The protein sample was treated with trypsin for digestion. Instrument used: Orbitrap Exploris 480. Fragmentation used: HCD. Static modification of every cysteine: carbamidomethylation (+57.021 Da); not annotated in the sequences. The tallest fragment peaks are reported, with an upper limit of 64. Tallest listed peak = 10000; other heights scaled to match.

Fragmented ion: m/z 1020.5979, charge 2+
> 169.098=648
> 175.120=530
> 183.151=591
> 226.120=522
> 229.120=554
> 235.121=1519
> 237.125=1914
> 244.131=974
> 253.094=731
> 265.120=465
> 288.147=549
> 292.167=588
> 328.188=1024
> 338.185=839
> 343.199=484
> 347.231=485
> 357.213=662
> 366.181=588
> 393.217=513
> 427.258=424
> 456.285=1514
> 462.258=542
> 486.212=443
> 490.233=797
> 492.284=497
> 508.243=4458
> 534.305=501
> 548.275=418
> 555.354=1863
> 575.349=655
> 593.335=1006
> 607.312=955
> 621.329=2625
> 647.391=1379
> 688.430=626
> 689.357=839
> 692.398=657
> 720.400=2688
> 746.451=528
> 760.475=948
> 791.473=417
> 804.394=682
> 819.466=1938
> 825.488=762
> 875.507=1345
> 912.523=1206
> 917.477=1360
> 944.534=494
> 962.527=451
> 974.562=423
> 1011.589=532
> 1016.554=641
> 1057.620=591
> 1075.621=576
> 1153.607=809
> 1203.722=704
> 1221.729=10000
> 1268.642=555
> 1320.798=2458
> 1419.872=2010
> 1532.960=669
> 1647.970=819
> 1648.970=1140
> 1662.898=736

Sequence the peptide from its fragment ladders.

Since the precursor at m/z 1020.5979 has charge 2+, its neutral mass is 2039.181 Da.

y ions in order from the C-terminus, measured from water plus a proton (19.018):
y(n) 347.231: +328.213 = a stretch that the mass alone does not identify
y(n) 462.258: +115.027 = D
y(n) 575.349: +113.091 = L/I
y(n) 688.430: +113.081 = L/I
y(n) 825.488: +137.058 = H
y(n) 912.523: +87.035 = S
y(n) 1011.589: +99.066 = V
y(n) 1221.729: +210.140 = possibly L/I + P
y(n) 1320.798: +99.069 = V
y(n) 1419.872: +99.074 = V
y(n) 1532.960: +113.088 = L/I
y(n) 1647.970: +115.010 = D
Delta (MH+ - last y): 392.22 = a stretch that the mass alone does not identify

Reading the b ions from the N-terminus, with a proton (1.007) as the start:
b2 265.120: +264.113 = possibly T + Y
b3 393.217: +128.097 = K
b4 508.243: +115.026 = D
b5 621.329: +113.086 = L/I
b6 720.400: +99.071 = V
b7 819.466: +99.066 = V

From these steps alone: <gap 264.113>KDLVV<gap 210.140>VSHLLD<gap 328.213>. Mass does not tell L from I, so L stands for either.

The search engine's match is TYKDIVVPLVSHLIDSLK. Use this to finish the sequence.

264.113 Da is TY, whose residues add up to 264.111.
210.140 Da is PL, whose residues add up to 210.137.
328.213 Da is SLK, whose residues add up to 328.211.
Total: 2039.167 Da calculated, 2039.181 Da from the precursor.

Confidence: 99%
Fragment matches: 229.120 is int. DI, 237.125 is a2, 244.131 is int. KD, 265.120 is b2, 292.167 is int. YK, 328.188 is int. DIV, 338.185 is int. SHL, 347.231 is y3, 357.213 is int. KDI, 393.217 is b3, 427.258 is int. DIVV, 456.285 is int. KDIV, 462.258 is y4, 490.233 is b4-H2O, 508.243 is b4, 534.305 is int. PLVSH, 575.349 is y5, 593.335 is a5, 621.329 is b5, 647.391 is int. PLVSHL, 688.430 is y6, 692.398 is a6, 720.400 is b6, 791.473 is a7, 819.466 is b7, 825.488 is y7, 912.523 is y8, 1011.589 is y9, 1203.722 is y11-H2O, 1221.729 is y11, 1320.798 is y12, 1419.872 is y13, 1532.960 is y14, 1647.970 is y15, 1648.970 is y15 isotope